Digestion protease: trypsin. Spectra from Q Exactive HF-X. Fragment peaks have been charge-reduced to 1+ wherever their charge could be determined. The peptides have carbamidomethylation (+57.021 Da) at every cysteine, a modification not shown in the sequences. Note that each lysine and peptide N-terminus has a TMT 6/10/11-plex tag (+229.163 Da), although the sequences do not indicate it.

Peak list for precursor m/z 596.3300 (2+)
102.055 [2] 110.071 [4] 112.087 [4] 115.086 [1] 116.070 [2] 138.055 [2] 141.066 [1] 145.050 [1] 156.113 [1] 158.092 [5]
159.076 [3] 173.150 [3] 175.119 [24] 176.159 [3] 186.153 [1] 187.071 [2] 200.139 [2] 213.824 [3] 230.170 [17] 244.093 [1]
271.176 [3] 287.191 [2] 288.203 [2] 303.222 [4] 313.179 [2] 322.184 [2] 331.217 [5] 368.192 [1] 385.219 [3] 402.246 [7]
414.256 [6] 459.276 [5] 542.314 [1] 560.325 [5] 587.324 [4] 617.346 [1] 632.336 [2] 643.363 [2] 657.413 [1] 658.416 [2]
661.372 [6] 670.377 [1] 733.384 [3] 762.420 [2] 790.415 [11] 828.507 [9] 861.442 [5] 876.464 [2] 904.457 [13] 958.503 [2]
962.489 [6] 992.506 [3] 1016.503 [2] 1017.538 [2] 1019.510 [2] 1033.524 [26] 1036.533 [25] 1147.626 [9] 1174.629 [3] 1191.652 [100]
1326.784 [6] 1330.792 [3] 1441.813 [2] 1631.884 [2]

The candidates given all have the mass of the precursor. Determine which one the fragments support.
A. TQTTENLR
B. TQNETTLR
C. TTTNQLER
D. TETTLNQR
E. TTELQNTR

Answer A: TQTTENLR. Series b and y, matched ions: 13 for A, 8 for B, 4 for C, 4 for D and 4 for E.

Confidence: firm
Labelled peaks:
ion	m/z
y1	175.119
y2	288.203
y3	402.246
y5	632.336
y6	733.384
y7	861.442
b1	331.217
b2	459.276
b3	560.325
b4	661.372
b5	790.415
b6	904.457
b7	1017.538
y1-17	158.092
y2-17	271.176
y3-17	385.219
b3-18	542.314
b4-18	643.363
a1	303.222
a5	762.420
a6	876.464
p-18^2	587.324
p	1191.652
immonium E	102.055
immonium R-17	112.087
whole tag	230.170